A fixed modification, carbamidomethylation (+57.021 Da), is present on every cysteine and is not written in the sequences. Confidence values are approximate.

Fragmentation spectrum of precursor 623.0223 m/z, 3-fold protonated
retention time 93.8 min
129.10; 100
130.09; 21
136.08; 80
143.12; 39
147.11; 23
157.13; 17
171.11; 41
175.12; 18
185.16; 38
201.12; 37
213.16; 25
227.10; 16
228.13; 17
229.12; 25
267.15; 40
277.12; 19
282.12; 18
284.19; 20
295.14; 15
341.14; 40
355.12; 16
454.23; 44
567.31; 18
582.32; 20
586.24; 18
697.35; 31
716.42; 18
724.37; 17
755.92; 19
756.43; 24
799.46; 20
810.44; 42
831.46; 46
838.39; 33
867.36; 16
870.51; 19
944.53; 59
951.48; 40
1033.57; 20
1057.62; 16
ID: DLKPENLLLDDKLNVK
ID confidence: 99%
Not ruled out: none
Modified residues: none; Elemental formula: C83H143N21O27; Mass error: -0.6 ppm; Share of listed intensity explained: 45%; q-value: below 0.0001; Source protein: non-specific serine/threonine protein kinase (MEDL_55897, A0A8S3UD62); Location: 140-155; Protein's organism: Mytilus edulis; Observed mass: 1866.045 Da; Order not fixed by the main ion series: D1-L2, P4-N6, D11-V15
Interpreted peaks: {"147.11": "y1", "716.42": "y6", "831.46": "y7", "944.53": "y8", "1057.62": "y9", "755.92": "y13^2+", "229.12": "b2", "697.35": "b6", "810.44": "b7", "129.10": "y1-H2O", "130.09": "y1-NH3", "567.31": "b10-H2O^2+", "201.12": "a2", "341.14": "int(PEN)", "454.23": "int(PENL)"}

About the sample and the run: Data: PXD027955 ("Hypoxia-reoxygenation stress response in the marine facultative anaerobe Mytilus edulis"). This sample is of Mytilus edulis origin. Sample conditions: material: digestive gland mitochondria; extract: phosphoprotein enrichment; treatment: normoxic control. The protein sample was treated with trypsin for digestion. Which instrument? Q Exactive.